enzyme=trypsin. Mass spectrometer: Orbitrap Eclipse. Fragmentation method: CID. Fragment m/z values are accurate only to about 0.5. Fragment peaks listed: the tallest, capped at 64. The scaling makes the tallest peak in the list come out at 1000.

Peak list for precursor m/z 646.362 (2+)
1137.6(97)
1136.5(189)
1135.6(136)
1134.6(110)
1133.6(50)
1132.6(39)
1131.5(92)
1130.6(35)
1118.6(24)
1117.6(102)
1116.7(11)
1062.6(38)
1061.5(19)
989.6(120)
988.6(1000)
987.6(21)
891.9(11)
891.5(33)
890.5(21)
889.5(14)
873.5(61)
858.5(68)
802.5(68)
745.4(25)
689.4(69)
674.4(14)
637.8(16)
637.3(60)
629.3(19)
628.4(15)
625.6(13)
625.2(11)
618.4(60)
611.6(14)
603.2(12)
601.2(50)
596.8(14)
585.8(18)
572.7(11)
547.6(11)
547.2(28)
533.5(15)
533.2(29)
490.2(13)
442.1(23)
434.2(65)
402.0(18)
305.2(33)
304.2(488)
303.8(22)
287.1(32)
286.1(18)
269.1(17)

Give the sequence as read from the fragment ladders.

A neutral mass of 1290.709 Da follows from the precursor at m/z 646.362 with charge 2+.

y ions in order from the C-terminus, measured from water plus a proton (19.018):
y2 304.2: +285.2 = a gap that could be E + R, or V + W
y ion 745.4: +441.2 = a gap (residues unknown)
y ion 858.5: +113.1 = L/I
Intact peptide (MH+) less the final y ion: 433.2 = E with the terminal +304.21

Reading the b ions from the N-terminus, with a proton (1.007) as the start:
b1 434.2: +433.2 = E with the terminal +304.21
b2 547.2: +113.0 = L/I
b3 618.4: +71.2 = A
b4 689.4: +71.0 = A
b5 802.5: +113.1 = L/I
b6 873.5: +71.0 = A
b7 988.6: +115.1 = D
b8 1117.6: +129.0 = E
(MH+ - H2O) less the final b ion: 156.1 = R

The spectrum matches (tmtpro)-ELAALADER, whose calculated mass is 1290.710 Da. The masses do not tell L from I, so that choice is not read from the ladders.

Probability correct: 0.99
What each peak is: 287.1 [y2-NH3], 304.2 [y2], 434.2 [b1], 547.2 [b2], 618.4 [b3], 637.3 [prec-H2O(2+)], 689.4 [b4], 745.4 [y7], 802.5 [b5], 858.5 [y8], 873.5 [b6], 988.6 [b7], 989.6 [b7+i], 1117.6 [b8], 1118.6 [b8+i]